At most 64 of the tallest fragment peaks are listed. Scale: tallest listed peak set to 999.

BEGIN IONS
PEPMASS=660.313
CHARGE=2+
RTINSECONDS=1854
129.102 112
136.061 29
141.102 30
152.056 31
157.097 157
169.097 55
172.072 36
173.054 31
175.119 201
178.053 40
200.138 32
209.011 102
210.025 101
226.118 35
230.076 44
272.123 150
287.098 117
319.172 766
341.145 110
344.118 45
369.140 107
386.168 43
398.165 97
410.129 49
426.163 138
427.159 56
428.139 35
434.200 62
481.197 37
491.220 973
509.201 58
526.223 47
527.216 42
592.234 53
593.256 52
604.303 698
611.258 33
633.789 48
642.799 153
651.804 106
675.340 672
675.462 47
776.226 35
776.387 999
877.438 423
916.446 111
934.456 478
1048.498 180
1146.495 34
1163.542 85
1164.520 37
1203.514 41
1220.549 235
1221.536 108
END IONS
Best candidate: VGDNGTTALGDGSR, probability 0.99
Modifications: none; Elemental formula: C51H86N18O23; Matched intensity: 81%; From protein: Corrinoid adenosyltransferase (RAM_39920, A0A9R0UD14); Protein's organism: Amycolatopsis mediterranei; Neutral mass: 1318.611 Da
Marked peaks: 129.102 -> a2; 157.097 -> b2; 172.072 -> internal NG; 173.054 -> internal GD; 175.119 -> y1; 230.076 -> internal DN; 272.123 -> b3; 287.098 -> internal GDN; 319.172 -> y3; 344.118 -> internal GDNG; 369.140 -> b4-NH3; 386.168 -> b4; 426.163 -> b5-NH3; 434.200 -> y4; 491.220 -> y5; 526.223 -> b6-H2O; 604.303 -> y6; 651.804 -> prec-NH3^2; 675.340 -> y7; 776.387 -> y8; 877.438 -> y9; 916.446 -> y10-H2O; 934.456 -> y10; 1048.498 -> y11; 1146.495 -> y12-NH3; 1203.514 -> y13-NH3; 1220.549 -> y13

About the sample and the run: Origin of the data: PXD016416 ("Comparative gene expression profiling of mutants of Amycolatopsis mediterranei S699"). Biological source: Amycolatopsis mediterranei S699. Conditions of this sample: material: cells. enzyme=trypsin. The peptides were measured on Q Exactive.